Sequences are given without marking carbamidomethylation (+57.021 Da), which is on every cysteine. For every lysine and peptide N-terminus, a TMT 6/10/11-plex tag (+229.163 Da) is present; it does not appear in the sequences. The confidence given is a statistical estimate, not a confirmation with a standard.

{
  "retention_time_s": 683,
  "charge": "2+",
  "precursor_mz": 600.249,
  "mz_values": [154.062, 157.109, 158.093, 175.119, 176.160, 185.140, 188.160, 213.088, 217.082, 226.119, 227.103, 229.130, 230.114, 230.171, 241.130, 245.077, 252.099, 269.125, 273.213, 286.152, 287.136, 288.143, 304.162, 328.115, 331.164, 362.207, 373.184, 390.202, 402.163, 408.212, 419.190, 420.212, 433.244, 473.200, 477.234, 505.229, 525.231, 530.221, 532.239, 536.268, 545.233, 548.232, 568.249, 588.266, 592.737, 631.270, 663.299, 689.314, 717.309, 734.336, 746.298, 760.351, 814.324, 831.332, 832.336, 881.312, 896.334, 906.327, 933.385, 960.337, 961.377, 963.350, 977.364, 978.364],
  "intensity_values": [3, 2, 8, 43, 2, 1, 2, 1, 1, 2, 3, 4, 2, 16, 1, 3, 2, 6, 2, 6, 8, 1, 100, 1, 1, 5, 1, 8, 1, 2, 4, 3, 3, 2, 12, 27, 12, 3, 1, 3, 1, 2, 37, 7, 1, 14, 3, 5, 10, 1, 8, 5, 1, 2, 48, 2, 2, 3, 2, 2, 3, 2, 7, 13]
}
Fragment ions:
y1-H2O	157.109
y1-NH3	158.093
y1	175.119
internal ED-CO	217.082
cleaved tag	230.171
internal ED	245.077
y2-H2O	286.152
y2-NH3	287.136
y2	304.162
a1	362.207
b1	390.202
y3-NH3	402.163
y3	419.190
a2	477.234
b2	505.229
y4-H2O	530.221
y4	548.232
precursor-CH4SO^2+	568.249
b3-CH4SO	588.266
y5-CH4SO	631.270
b4-CH4SO	717.309
y6-CH4SO	746.298
b5-CH4SO	832.336
b5	896.334
b6-CH4SO	961.377
Peptide: CDM(+15.99)EDER - 99%
Mods: oxidation on M3 | Matched intensity: 77% | Measured neutral mass: 1198.483 Da

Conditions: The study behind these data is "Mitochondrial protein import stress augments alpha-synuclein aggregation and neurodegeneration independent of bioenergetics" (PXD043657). Sample organism: Mus musculus. Mouse model of Parkinson disease expressing A53T alpha-synuclein was compared with the same model carrying a mild mitochondrial protein import clogger (Ant1 mutant). Detergent-insoluble fractions of spinal cord were analysed by TMT proteomics to find co-aggregating mitochondrial proteins. The protein sample was treated with trypsin for digestion. The peptides were measured on Orbitrap Fusion Lumos.